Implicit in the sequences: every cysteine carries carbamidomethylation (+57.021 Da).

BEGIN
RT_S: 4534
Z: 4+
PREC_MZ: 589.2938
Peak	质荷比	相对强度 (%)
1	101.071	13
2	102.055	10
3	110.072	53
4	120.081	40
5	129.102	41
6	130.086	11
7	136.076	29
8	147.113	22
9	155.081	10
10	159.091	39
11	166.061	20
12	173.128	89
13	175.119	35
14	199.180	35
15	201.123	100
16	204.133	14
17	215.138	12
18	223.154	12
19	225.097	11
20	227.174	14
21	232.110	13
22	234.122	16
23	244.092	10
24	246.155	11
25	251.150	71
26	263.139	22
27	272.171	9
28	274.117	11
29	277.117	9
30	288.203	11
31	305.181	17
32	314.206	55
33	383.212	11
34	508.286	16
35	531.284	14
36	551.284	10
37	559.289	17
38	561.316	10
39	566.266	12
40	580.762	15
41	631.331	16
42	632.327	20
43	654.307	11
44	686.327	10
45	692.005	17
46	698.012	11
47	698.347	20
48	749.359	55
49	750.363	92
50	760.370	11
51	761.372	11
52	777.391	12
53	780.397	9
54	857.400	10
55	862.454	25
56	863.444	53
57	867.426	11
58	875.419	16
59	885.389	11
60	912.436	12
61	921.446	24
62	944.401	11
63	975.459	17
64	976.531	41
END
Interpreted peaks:
b2	251.150
imm(H)	110.072
imm(F)	120.081
y2	263.139
b21+++ isotope	698.347
b11++	559.289
b5	508.286
imm(Q)	101.071
a2	223.154
y9	944.401
b21+++	698.012
imm(E)	102.055
ID: LHSAVLGQSHSPPVAADHTEGPF [60%]
Precursor neutral mass: 2353.146 Da

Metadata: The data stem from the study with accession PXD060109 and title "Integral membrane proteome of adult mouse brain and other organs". Sample organism: Mus musculus. Enzymatic digestion was performed using trypsin.